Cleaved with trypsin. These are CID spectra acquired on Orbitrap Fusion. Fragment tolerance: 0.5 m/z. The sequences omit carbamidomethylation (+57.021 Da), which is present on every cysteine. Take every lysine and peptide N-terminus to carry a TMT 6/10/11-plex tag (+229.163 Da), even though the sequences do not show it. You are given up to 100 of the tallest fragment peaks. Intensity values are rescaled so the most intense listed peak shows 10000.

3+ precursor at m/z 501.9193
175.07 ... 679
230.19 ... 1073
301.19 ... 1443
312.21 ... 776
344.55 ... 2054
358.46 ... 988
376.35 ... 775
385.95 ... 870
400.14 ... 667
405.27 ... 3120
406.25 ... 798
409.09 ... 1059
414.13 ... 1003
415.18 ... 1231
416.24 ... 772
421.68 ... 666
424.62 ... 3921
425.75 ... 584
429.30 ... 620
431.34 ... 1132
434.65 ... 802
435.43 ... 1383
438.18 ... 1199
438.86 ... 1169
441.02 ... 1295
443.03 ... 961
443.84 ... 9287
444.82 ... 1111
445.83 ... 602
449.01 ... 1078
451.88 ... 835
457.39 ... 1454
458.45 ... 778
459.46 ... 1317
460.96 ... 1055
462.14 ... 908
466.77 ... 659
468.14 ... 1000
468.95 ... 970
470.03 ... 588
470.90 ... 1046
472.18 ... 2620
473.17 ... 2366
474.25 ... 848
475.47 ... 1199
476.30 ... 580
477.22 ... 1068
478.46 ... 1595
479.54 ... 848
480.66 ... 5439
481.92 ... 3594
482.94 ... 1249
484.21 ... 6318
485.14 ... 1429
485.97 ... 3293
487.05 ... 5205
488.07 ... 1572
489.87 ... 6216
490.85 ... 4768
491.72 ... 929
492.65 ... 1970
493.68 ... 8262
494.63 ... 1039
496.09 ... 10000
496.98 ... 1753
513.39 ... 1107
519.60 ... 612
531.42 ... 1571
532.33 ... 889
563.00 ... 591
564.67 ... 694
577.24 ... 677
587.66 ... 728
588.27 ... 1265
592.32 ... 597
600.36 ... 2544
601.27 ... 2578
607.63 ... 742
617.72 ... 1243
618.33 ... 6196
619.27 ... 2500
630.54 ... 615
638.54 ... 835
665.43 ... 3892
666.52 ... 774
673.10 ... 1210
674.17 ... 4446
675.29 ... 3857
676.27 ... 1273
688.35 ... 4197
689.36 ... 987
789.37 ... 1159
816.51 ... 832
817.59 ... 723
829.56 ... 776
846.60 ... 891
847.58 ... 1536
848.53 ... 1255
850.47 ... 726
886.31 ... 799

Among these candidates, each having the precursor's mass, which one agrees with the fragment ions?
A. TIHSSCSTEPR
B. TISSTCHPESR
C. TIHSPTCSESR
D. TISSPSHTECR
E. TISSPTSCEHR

Candidate E, TISSPTSCEHR.

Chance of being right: 99%
Fragment ions:
mz,ion
175.07,y1 +R
312.21,y2 +H
441.02,y3 +E
601.27,y4 +C
688.35,y5 +S
344.55,y5^2
789.37,y6 +T
886.31,y7 +P
443.84,y7^2
487.05,y8^2 +S
531.42,b3 +TIS
618.33,b4 +S
358.46,b5^2 +P
816.51,b6 +T
665.43,b10^2
600.36,b4-18
496.09,prec-18^3
619.27,b4 M+1
689.36,y5 M+1